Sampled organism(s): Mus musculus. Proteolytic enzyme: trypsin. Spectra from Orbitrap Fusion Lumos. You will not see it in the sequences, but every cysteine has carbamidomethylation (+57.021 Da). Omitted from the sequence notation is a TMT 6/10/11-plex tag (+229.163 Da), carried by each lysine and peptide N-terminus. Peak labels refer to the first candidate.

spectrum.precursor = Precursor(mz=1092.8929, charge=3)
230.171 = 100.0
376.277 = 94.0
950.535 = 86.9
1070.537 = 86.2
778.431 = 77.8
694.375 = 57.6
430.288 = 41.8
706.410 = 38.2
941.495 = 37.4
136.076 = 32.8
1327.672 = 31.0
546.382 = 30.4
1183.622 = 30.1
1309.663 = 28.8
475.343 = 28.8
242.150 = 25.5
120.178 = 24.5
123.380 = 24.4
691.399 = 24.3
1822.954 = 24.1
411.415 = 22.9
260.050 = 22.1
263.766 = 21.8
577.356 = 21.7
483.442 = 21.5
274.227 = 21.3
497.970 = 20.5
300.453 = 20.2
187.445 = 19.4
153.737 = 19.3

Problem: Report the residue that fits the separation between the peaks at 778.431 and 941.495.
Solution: They sit 163.064 apart, and that matches tyrosine (Y) (residue mass 163.063).

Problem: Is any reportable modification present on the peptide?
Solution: None.

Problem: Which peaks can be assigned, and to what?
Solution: 376.277 -> y1 | 475.343 -> y2 | 546.382 -> y3 | 706.410 -> y4 | 950.535 -> y6 | 430.288 -> b2 | 577.356 -> b3 | 691.399 -> b4 | 778.431 -> b5 | 941.495 -> b6 | 1070.537 -> b7 | 1183.622 -> b8 | 1327.672 -> b10 | 1309.663 -> b10-H2O | 242.150 -> internal LQ | 136.076 -> Imm-Y | 230.171 -> cleaved tag

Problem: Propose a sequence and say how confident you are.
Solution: ISFNSYELGSLQVEDEASQPFCAVK (0.99)